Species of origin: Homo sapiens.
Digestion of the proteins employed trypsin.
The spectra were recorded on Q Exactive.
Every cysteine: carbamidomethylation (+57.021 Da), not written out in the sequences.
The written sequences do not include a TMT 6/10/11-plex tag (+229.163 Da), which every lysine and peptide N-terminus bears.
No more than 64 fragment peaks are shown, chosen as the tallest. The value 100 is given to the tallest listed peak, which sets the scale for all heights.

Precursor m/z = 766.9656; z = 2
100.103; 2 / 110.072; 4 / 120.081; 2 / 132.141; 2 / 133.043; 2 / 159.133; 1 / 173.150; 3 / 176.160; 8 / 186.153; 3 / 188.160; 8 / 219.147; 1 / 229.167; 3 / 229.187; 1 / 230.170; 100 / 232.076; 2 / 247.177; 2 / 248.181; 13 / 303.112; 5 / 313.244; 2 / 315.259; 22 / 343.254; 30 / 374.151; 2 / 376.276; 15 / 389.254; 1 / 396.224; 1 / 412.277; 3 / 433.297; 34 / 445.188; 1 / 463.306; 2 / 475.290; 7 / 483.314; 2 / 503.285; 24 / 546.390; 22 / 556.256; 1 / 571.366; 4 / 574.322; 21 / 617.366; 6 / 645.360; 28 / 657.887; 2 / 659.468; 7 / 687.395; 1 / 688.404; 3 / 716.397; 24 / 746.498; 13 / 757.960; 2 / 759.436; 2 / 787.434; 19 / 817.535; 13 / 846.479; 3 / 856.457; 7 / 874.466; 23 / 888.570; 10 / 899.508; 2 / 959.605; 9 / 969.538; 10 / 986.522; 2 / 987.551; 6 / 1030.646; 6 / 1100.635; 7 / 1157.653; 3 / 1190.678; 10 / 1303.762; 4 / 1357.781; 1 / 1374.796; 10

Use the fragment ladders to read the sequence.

The precursor has m/z 766.9656 and charge 2+, which gives a neutral mass of 1531.917 Da.

We read the y series from the C-terminus, starting from water plus a proton (19.018):
y1 376.276: +357.258 = K(+229.16)
y2 433.297: +57.021 = G
y4 659.468: +226.171 = perhaps L/I + L/I
y5 746.498: +87.030 = S
y6 817.535: +71.037 = A
y7 888.570: +71.035 = A
y8 959.605: +71.035 = A
y9 1030.646: +71.041 = A
y10 1190.678: +160.032 = C(+57.02)
What is left from the last y ion to MH+: 342.25 = L/I with the terminal +229.16

The b series goes from the N-terminus, and its starting value is a proton (1.007):
b1 343.254: +342.247 = L/I with the terminal +229.16
b2 503.285: +160.031 = C(+57.02)
b3 574.322: +71.037 = A
b4 645.360: +71.038 = A
b5 716.397: +71.037 = A
b6 787.434: +71.037 = A
b7 874.466: +87.032 = S
b8 987.551: +113.085 = L/I
b9 1100.635: +113.084 = L/I
b10 1157.653: +57.018 = G
Difference between MH+ less water and the last b ion: 357.26 = K(+229.16)

Answer: the peptide is LCAAAASILGK, with calculated mass 1531.916 Da. The mass differences alone cannot distinguish L from I.

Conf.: 0.99
Identified fragments: 376.276 [y1] | 433.297 [y2] | 659.468 [y4] | 746.498 [y5] | 817.535 [y6] | 888.570 [y7] | 959.605 [y8] | 1030.646 [y9] | 1190.678 [y10] | 343.254 [b1] | 503.285 [b2] | 574.322 [b3] | 645.360 [b4] | 716.397 [b5] | 787.434 [b6] | 874.466 [b7] | 987.551 [b8] | 1100.635 [b9] | 1157.653 [b10] | 856.457 [b7-H2O] | 969.538 [b8-H2O] | 315.259 [a1] | 475.290 [a2] | 617.366 [a4] | 688.404 [a5] | 759.436 [a6] | 757.960 [prec-H2O^2] | 232.076 [int. CA] | 303.112 [int. CAA] | 374.151 [int. CAAA] | 133.043 [imm C(cam)] | 230.170 [whole tag]